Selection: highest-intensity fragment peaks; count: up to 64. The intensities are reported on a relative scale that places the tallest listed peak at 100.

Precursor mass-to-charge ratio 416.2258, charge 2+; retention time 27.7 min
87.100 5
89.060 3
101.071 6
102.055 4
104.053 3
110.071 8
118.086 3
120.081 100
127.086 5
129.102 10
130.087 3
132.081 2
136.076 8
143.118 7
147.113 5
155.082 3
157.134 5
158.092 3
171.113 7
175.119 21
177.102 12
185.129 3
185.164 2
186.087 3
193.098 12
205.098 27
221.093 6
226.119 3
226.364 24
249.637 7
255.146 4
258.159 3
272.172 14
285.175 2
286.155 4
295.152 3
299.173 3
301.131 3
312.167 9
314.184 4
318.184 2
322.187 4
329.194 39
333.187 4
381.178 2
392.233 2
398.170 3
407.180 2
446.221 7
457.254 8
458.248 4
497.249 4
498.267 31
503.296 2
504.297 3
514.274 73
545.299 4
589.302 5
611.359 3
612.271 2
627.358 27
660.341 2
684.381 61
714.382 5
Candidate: FGLGQPGR (confidence 98%)
Mods: none
Calculated mass: 830.4399 Da
Intensity explained: 65%
Bond coverage: 6 of 7
Species: Homo sapiens
Annotation: 120.081 is imm F, 514.274 is y5, 684.381 is y7, 329.194 is y3, 627.358 is y6, 205.098 is b2, 175.119 is y1, 177.102 is a2, 312.167 is y3-NH3, 457.254 is y4, 143.118 is GL-CO internal, 171.113 is GL internal, 101.071 is imm Q, 127.086 is PG-CO internal, 314.184 is y6++, 497.249 is y5-NH3, 155.082 is PG internal, 226.119 is QP internal, 158.092 is y1-NH3, 299.173 is LGQ internal, 186.087 is GQ internal, 318.184 is b3

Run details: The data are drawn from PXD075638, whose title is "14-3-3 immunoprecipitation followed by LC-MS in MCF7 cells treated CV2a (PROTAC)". The sample was obtained from Homo sapiens. Recorded for this sample: strain: MCF7; material: cells; extract: pan-14-3-3 immunoprecipitation. Digested with trypsin. The measurements used Orbitrap Exploris 480 as the mass spectrometer and HCD for fragmentation.